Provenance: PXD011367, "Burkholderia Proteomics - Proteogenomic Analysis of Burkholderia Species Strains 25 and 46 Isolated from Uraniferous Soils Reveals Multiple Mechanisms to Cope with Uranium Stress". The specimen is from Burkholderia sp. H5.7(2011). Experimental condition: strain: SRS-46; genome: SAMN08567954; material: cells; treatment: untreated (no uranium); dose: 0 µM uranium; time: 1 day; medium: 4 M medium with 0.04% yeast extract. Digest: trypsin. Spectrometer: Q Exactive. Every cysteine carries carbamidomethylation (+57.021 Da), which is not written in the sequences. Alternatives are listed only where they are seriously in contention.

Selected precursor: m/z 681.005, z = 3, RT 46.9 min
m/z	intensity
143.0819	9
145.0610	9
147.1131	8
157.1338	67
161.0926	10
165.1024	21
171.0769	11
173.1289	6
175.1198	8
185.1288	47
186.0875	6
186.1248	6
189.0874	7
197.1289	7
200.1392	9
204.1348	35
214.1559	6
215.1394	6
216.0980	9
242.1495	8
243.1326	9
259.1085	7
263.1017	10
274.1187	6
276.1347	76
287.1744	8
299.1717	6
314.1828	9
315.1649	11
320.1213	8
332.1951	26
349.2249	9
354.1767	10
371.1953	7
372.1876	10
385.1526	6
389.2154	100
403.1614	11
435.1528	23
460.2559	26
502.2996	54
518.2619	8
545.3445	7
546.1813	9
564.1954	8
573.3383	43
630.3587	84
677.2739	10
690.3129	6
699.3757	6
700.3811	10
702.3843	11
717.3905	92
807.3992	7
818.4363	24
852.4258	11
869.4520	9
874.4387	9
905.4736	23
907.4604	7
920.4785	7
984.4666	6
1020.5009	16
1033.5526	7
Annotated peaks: 147.1131: y1; 204.1348: y2; 389.2154: y4; 502.2996: y5; 287.1744: y6++; 630.3587: y7; 717.3905: y8; 818.4363: y9; 905.4736: y10; 1020.5009: y11; 185.1288: b2; 332.1951: b3; 460.2559: b4; 573.3383: b5; 702.3843: b6; 874.4387: b8; 186.1248: y2-H2O; 314.1828: y3-H2O; 315.1649: y3-NH3; 372.1876: y4-NH3; 699.3757: y8-H2O; 157.1338: a2; 545.3445: a5; 145.0610: internal SG; 161.0926: internal ST-CO; 171.0769: internal ST-H2O; 186.0875: internal GQ; 189.0874: internal ST; 214.1559: internal QL-CO; 215.1394: internal LE-CO; 216.0980: internal SGA; 242.1495: internal QL; 243.1326: internal LE; 263.1017: internal FD; 276.1347: internal FQ; 299.1717: internal LGQ; 371.1953: internal QLE; 435.1528: internal N[+0.9840]GFD; 518.2619: internal FQLE
Best hit: AIFQLEN[+0.9840]GFDSTSGALGQGK
Est. probability: 0.90
Other possibilities: none
Cleavages seen: 16 of 19; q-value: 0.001; From protein: Porin (JAO13_04185, A0A8I1AM16); Measured neutral mass: 2039.993 Da; Order taken from the database: A1-I2, N7-G8, G17-Q18